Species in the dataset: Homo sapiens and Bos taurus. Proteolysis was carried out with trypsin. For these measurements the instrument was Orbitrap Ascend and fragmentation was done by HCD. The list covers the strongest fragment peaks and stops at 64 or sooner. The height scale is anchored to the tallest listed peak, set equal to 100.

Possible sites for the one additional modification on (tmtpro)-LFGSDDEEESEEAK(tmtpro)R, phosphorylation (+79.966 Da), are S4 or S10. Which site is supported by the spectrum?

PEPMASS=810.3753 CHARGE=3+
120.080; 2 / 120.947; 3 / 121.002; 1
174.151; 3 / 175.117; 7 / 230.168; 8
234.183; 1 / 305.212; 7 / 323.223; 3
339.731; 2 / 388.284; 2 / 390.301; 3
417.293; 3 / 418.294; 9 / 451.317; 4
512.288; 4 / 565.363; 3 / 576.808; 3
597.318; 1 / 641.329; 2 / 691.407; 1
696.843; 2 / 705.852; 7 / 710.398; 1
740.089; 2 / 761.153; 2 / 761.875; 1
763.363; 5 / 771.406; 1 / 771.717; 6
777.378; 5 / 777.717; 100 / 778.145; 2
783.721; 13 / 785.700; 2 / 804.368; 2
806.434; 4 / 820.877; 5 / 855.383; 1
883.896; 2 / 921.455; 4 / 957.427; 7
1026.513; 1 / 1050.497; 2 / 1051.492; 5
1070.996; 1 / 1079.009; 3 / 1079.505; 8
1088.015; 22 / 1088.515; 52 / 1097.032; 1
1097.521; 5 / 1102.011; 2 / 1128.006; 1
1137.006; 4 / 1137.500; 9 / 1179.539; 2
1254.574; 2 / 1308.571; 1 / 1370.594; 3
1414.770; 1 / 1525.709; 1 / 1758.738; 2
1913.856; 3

Supporting ion data: y9^2+ at 705.852, y10^2+ at 763.363 and y11^2+ at 820.877. Fit: S4, not S10. Result: site S4, (tmtpro)-LFGS(ph)DDEEESEEAK(tmtpro)R.

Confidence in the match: almost certain
What each peak is: 120.080 is F immonium | 175.117 is y1 | 305.212 is intact tag | 339.731 is y3^2+ | 390.301 is a1 | 418.294 is b1 | 512.288 is y6^2+ | 565.363 is b2 | 576.808 is y7^2+ | 641.329 is y8^2+ | 691.407 is b4-H3PO4 | 696.843 is y9-H2O^2+ | 705.852 is y9^2+ | 763.363 is y10^2+ | 777.717 is precursor-H3PO4^3+ | 804.368 is precursor-H2O^3+ | 806.434 is b5-H3PO4 | 820.877 is y11^2+ | 855.383 is y12-H3PO4^2+ | 883.896 is y13-H3PO4^2+ | 921.455 is b6-H3PO4 | 957.427 is y14-H3PO4^2+ | 1050.497 is b7-H3PO4 | 1128.006 is b14^2+ | 1179.539 is b8-H3PO4 | 1308.571 is b9-H3PO4 | 1525.709 is y10 | 1913.856 is y14-H3PO4